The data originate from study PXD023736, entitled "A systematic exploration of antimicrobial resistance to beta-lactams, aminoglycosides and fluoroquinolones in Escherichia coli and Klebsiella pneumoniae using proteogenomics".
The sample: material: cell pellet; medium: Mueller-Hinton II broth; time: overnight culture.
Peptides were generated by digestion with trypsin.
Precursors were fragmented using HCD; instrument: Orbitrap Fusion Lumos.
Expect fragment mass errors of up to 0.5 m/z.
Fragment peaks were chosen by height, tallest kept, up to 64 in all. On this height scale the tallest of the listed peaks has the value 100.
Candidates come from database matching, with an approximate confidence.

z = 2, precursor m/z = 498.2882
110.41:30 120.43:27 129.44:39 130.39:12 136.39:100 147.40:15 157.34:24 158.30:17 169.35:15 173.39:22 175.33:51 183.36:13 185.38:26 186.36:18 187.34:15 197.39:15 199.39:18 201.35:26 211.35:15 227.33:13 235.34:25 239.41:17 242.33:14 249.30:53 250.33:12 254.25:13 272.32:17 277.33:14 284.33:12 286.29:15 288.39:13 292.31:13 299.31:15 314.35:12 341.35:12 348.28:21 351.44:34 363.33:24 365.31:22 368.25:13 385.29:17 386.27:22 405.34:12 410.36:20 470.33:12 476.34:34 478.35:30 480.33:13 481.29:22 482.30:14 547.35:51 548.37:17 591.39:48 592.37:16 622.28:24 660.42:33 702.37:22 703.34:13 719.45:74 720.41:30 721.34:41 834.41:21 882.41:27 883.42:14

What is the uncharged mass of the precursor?
From (m/z − 1.00728) × 2 we get 994.562 Da.

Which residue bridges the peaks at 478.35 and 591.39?
Here the gap is 113.04, a match for leucine or isoleucine (L/I) with its residue mass of 113.08.

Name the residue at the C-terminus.
Arginine (R)

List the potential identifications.
LYQLIW(+3.99)R 90%

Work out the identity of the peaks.
y1 at 175.33 | a2 at 249.30 | b2 at 277.33 | y2 at 365.31 | b3 at 405.34 | y3 at 478.35 | y4 at 591.39 | y4 isotope at 592.37 | y5 at 719.45 | y5 isotope at 720.41 | y6 at 882.41 | y6 isotope at 883.42

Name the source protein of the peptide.
DNA topoisomerase 1 (topA, P06612), residues 390 to 396.

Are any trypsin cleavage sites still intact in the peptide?
No, none.